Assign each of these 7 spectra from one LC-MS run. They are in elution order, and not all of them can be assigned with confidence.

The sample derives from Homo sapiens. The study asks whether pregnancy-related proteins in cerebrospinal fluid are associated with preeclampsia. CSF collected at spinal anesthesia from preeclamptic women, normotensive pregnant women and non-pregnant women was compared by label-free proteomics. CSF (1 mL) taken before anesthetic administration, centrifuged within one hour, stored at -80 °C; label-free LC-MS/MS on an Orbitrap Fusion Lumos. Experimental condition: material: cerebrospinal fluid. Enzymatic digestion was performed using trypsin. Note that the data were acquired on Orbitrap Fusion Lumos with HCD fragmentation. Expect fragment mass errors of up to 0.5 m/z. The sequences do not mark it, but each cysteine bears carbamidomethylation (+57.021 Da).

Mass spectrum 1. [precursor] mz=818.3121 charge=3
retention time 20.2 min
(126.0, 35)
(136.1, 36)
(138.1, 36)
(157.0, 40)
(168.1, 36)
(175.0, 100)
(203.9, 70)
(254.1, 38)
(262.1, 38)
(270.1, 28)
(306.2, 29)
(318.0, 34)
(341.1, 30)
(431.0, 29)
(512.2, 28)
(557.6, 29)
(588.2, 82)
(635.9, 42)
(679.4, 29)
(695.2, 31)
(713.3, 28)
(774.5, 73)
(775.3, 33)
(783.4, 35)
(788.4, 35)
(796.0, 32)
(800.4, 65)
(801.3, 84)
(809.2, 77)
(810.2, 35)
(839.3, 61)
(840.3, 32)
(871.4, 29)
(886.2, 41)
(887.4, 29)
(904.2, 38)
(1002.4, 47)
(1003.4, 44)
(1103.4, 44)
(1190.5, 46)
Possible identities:
1. QHM(+15.99)DSDSSPSSSSTYCNQMMR as its M+1 isotope - 0.90
Formula: C93H146N30O40S4 | Measured neutral mass: 2451.914 Da (M+1 peak)
Fragment matches:
136.1 → Imm-Y
157.0 → y1-H2O
175.0 → y1
306.2 → y2
588.2 → b11²⁺
679.4 → y5
713.3 → b6-NH3
839.3 → y6
840.3 → y6+i
886.2 → b8-H2O
904.2 → b8
1002.4 → y7
1103.4 → y8
1190.5 → y9

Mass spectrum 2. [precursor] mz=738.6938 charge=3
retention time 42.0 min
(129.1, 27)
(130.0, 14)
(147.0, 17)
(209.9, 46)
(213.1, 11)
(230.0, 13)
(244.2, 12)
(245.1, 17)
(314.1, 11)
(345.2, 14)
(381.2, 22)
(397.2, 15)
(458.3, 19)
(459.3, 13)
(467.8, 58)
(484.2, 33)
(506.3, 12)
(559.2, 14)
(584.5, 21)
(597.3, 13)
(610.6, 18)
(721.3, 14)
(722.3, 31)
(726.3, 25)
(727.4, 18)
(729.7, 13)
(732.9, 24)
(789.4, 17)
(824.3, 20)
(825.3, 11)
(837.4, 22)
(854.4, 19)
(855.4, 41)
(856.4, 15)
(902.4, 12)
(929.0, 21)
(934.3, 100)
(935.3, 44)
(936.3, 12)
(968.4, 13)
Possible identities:
1. SKELTTEIDNN(+0.98)IEQ(+0.98)ISSYK - 0.50
2. SKELTTEIDN(+0.98)NIEQ(+0.98)ISSYK - 0.45
The fragments leave the site open.
Measured neutral mass: 2213.060 Da
Fragment matches for the leading candidate:
129.1 → y1-H2O
147.0 → y1
345.2 → b3
397.2 → y3
458.3 → b4
484.2 → y4
559.2 → b5
597.3 → y5
726.3 → y6
732.9 → parent-H2O³⁺
789.4 → b7
837.4 → y7-H2O
855.4 → y7
856.4 → y7+i
902.4 → b8
968.4 → y8

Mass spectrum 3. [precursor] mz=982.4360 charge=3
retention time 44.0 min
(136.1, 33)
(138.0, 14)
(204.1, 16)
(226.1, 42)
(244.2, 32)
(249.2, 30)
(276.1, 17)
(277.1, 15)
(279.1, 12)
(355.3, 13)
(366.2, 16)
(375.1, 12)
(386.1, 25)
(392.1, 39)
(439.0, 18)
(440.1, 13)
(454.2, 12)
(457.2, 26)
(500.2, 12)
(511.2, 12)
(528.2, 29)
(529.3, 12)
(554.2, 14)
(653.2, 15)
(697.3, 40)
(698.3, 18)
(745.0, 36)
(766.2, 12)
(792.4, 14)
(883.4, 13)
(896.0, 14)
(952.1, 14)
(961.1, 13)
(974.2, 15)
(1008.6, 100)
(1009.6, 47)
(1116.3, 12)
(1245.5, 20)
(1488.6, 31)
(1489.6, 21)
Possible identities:
1. LYDYCDVPQCAAPSFDCGKPQVEPK as its M+1 isotope - 0.85
Formula: C128H190N32O42S3 | Measured neutral mass: 2944.286 Da (M+1 peak)
Fragment matches:
136.1 → Imm-Y
226.1 → y2-H2O
244.2 → y2
249.2 → a2
355.3 → y3-H2O
392.1 → b3
454.2 → y4-H2O
653.2 → y11²⁺
697.3 → y6
698.3 → y6+i
745.0 → y13²⁺
896.0 → y16²⁺
952.1 → b16²⁺
1008.6 → y18²⁺
1488.6 → y13
1489.6 → y13+i

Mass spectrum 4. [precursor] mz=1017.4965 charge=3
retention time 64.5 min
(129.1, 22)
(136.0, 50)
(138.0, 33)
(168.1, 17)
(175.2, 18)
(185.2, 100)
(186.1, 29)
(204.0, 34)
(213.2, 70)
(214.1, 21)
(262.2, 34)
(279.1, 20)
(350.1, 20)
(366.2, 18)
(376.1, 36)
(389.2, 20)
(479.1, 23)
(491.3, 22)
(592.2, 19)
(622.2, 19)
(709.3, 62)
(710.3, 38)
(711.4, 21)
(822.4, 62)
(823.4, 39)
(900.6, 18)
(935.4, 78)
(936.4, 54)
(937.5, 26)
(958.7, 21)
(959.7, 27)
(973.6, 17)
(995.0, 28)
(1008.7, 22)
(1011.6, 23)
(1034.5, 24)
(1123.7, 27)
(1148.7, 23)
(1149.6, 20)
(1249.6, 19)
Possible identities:
1. VLYDAEISQ(+0.98)IHQSVTDTNVILSMDNSR as its M+1 isotope - 0.50
2. VLYDAEISQIHQSVTDTN(+0.98)VILSMDNSR as its M+1 isotope - 0.35
Measured neutral mass: 3049.468 Da (M+1 peak)
Fragment matches for the leading candidate:
136.0 → Imm-Y
175.2 → y1
185.2 → a2
213.2 → b2
262.2 → y2
376.1 → y3 or b3
491.3 → b4 or y4
622.2 → y5
709.3 → y6
822.4 → y7
823.4 → y7+i
935.4 → y8
936.4 → y8+i
1008.7 → b18²⁺
1034.5 → y9
1123.7 → y20²⁺
1148.7 → y10
1149.6 → y10+i
1249.6 → y11

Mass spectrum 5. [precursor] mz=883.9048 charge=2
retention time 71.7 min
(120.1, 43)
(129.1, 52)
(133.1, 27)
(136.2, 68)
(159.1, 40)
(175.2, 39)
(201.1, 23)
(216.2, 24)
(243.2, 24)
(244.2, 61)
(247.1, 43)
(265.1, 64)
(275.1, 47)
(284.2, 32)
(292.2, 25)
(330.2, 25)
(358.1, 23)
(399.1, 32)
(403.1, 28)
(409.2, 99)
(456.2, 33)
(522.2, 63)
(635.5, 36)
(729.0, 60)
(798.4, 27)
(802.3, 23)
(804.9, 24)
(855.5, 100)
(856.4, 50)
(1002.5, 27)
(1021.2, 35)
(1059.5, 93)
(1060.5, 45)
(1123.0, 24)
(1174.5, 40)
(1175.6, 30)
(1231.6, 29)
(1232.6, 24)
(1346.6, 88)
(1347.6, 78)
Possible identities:
1. EYQN(+0.98)GDGFGYLLSFR - 0.40
Measured neutral mass: 1765.795 Da
Fragment matches:
120.1 → Imm-F
136.2 → Imm-Y
175.2 → y1
265.1 → a2
275.1 → b2-H2O
403.1 → b3-H2O
409.2 → y3
522.2 → y4
635.5 → y5
798.4 → y6
855.5 → y7
856.4 → y7+i
1002.5 → y8
1059.5 → y9
1060.5 → y9+i
1174.5 → y10
1175.6 → y10+i
1231.6 → y11
1232.6 → y11+i
1346.6 → y12
1347.6 → y12+i

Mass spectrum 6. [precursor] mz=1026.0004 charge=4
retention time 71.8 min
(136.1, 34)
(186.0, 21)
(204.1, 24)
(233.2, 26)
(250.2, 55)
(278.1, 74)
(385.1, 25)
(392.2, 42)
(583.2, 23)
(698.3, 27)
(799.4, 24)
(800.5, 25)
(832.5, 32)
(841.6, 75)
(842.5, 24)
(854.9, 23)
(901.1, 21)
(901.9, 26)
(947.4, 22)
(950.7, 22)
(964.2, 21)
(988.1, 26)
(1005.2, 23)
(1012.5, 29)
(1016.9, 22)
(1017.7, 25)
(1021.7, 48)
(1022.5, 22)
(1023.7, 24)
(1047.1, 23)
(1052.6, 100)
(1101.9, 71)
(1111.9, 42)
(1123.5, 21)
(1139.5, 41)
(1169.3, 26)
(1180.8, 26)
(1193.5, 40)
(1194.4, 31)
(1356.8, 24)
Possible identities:
1. NYN(+0.98)MYIFPVHWQFGQLDQHPIDGYLSHTELAPLR - 0.15
2. NYNMYIFPVHWQ(+0.98)FGQLDQHPIDGYLSHTELAPLR - 0.15
3. NYNMYIFPVHWQFGQLDQHPIDGYLSHTELAPLR as its M+1 isotope - 0.10
4. NYNMYIFPVHWQFGQ(+0.98)LDQHPIDGYLSHTELAPLR - 0.10
Measured neutral mass: 4099.972 Da
Fragment matches for the leading candidate:
136.1 → Imm-Y
250.2 → a2
278.1 → b2
385.1 → y3
698.3 → y6
799.4 → y7
800.5 → b6
841.6 → y15²⁺
947.4 → b7
964.2 → b15²⁺
1021.7 → parent-H2O⁴⁺
1023.7 → y9
1052.6 → y27³⁺
1180.8 → y21²⁺
1193.5 → y30³⁺
1356.8 → y12

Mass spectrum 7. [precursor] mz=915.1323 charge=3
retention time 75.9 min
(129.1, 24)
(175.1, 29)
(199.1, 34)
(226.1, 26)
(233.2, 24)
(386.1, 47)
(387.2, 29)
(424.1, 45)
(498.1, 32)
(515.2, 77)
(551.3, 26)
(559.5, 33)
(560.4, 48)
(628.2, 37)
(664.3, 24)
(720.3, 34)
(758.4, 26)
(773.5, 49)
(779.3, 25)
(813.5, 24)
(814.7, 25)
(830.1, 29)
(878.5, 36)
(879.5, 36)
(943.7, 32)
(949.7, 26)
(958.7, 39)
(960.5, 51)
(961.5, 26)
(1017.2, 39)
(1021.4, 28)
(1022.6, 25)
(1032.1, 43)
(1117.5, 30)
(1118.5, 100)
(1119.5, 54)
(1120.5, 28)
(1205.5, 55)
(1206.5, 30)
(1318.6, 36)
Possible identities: unidentified
Measured neutral mass: 2742.375 Da